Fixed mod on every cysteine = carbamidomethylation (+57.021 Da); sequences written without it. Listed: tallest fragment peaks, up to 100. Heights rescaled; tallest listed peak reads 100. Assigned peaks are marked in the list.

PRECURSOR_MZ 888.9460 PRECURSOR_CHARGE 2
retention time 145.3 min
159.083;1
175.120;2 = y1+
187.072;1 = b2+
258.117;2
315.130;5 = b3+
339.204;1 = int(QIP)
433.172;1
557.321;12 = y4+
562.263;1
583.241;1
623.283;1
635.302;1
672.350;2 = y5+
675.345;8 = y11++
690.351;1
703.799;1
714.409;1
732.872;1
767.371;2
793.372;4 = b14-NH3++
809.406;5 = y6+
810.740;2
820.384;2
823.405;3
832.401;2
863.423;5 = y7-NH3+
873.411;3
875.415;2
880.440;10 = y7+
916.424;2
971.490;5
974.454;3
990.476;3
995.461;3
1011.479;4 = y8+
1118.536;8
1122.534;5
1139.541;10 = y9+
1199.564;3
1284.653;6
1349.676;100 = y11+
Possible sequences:
- GEQIPIQMAHDWPVR (0.99)
Precursor mass error: -0.2 ppm | Share of listed intensity explained: 71% | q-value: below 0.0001 | Protein match: H(+)-transporting two-sector ATPase (BN1205_077490, B6KAW0) | Protein positions: 197-211 | Protein's organism: Toxoplasma gondii | Neutral mass: 1775.877 Da

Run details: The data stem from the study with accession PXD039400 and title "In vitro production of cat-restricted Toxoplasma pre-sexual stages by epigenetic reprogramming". The study covers Homo sapiens and Toxoplasma gondii RH. Infected human fibroblasts were lysed in cell lysis buffer. Proteins were stacked on a NuPAGE gel and digested in-gel with trypsin. NanoLC-MS/MS used a 200 cm µPAC column, a 360-min gradient and a Q Exactive HF. Sample details: strain: RH AP2XII-1 mAID / AP2XI-2 mAID; material: infected human foreskin fibroblast cells; genotype: AP2XII-1 and AP2XI-2 conditional double knockdown (auxin-inducible degron); treatment: indole-3-acetic acid (AP2 depletion); time: 48 h; medium: DMEM with 10% fetal bovine serum. For digestion, trypsin was used. Data were collected on Q Exactive HF.